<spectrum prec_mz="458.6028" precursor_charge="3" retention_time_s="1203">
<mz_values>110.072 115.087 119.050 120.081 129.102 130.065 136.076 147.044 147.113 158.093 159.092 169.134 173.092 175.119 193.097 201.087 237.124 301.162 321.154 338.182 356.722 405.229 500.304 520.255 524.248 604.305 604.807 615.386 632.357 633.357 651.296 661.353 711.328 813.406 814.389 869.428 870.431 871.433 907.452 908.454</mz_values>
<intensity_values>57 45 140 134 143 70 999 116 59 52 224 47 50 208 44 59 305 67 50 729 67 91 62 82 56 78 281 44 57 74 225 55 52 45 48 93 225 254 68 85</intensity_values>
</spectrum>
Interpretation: unassigned
Measured neutral mass: 1372.787 Da

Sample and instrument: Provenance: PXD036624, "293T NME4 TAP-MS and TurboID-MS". Source species: Homo sapiens. Sample details: strain: HEK293T; material: cells; treatment: bait: NME4. Enzymatic digestion was performed using trypsin. Instrument = Q Exactive HF; fragmentation = HCD.